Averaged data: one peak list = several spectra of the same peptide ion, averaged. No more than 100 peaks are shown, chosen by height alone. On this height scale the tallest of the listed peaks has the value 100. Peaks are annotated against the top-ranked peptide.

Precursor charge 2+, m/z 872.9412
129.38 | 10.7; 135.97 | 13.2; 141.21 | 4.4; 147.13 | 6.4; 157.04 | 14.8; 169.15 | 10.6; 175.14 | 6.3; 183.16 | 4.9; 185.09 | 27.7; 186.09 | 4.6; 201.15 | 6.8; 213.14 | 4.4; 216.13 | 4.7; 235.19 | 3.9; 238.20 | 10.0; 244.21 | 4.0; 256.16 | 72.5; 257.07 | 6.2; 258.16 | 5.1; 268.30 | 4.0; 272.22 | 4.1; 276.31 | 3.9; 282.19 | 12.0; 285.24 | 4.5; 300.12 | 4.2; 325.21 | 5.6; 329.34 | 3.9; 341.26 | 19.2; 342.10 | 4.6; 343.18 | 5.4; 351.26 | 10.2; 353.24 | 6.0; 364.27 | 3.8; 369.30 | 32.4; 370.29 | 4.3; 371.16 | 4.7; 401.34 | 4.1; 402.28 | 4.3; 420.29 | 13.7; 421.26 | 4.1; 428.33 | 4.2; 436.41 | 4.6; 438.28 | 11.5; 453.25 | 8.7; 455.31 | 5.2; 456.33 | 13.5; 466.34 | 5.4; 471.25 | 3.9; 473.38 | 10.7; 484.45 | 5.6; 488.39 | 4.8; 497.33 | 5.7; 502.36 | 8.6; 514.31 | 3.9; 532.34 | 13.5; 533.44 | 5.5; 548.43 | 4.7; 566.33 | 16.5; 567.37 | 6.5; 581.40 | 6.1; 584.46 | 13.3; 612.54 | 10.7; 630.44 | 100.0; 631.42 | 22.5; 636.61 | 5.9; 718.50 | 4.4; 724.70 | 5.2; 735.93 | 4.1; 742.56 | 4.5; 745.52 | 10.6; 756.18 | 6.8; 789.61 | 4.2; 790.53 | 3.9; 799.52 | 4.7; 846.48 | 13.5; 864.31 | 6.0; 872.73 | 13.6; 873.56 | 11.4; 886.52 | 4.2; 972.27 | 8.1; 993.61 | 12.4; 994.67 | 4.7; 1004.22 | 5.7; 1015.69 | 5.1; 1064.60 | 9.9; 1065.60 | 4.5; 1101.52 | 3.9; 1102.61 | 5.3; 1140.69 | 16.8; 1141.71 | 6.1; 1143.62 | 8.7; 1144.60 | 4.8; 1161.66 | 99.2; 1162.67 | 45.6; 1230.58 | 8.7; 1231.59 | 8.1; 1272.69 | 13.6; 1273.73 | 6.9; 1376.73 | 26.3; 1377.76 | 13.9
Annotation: 147.13 [y1]; 276.31 [y2]; 420.29 [y4]; 630.44 [y6]; 745.52 [y7]; 846.48 [y8]; 993.61 [y9]; 497.33 [y9²⁺]; 1064.60 [y10]; 1161.66 [y11]; 581.40 [y11²⁺]; 1376.73 [y13]; 185.09 [b2]; 256.16 [b3]; 369.30 [b4]; 456.33 [b5]; 584.46 [b6]; 402.28 [y4-H2O]; 1143.62 [y11-H2O]; 1272.69 [y12-NH3]; 238.20 [b3-H2O]; 351.26 [b4-H2O]; 438.28 [b5-H2O]; 566.33 [b6-H2O]; 157.04 [a2]; 341.26 [a4]; 428.33 [a5]; 370.29 [b4 M+1]; 421.26 [y4 M+1]; 631.42 [y6 M+1]; 994.67 [y9 M+1]; 1065.60 [y10 M+1]; 1162.67 [y11 M+1]; 1273.73 [y12-NH3 M+1]; 1377.76 [y13 M+1]
ID: SPALSQPAFTDPLGSEK [almost certain, 99%]
Mods: none | Calculated mass: 1743.8679 Da

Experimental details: Sample: Zea mays. The method of fragmentation was HCD. Expect fragment mass errors of up to 0.5 m/z.